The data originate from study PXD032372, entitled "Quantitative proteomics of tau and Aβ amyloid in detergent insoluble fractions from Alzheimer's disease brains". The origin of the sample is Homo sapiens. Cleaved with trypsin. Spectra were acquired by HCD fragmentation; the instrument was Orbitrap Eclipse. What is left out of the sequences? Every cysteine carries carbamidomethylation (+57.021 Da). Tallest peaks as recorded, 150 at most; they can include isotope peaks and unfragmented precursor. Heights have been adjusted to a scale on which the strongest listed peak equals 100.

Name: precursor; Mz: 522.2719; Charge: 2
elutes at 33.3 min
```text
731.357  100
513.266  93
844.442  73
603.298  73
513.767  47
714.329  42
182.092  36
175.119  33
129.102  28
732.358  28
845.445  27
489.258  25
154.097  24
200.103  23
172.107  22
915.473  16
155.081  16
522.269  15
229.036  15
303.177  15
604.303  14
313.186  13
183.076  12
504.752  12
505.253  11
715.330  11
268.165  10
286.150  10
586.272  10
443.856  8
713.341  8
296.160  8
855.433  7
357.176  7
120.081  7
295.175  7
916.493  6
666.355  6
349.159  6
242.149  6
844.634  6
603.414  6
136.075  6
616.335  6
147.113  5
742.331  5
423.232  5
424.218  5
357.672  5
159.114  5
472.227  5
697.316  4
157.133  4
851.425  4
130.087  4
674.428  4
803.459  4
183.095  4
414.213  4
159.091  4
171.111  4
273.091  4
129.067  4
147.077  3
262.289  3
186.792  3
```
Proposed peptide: QAIQNWQR
Confidence: very strong
Chemical formula: C45H70N16O13 | Calculated mass: 1042.5308 Da | Share of listed intensity explained: 75% | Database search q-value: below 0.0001 | Protein: F-box only protein 41 (FBXO41, Q8TF61) | Taxon: Homo sapiens | Observed mass: 1042.529 Da | Order taken from the database: none
Marked peaks:
175.119	y1
303.177	y2
489.258	y3
603.298	y4
731.357	y5
844.442	y6
915.473	y7
200.103	b2
313.186	b3
286.150	y2-NH3
472.227	y3-NH3
586.272	y4-NH3
714.329	y5-NH3
357.672	y5-NH3^2+
414.213	y6-NH3^2+
182.092	b2-H2O
183.076	b2-NH3
295.175	b3-H2O
296.160	b3-NH3
423.232	b4-H2O
424.218	b4-NH3
172.107	a2
513.266	precursor-H2O^2+
522.269	precursor^2+
242.149	int(IQ)
159.091	W immonium
183.095	b2-H2O iso1
513.767	precursor-H2O^2+ iso1
604.303	y4 iso1
715.330	y5-NH3 iso1
732.358	y5 iso1
845.445	y6 iso1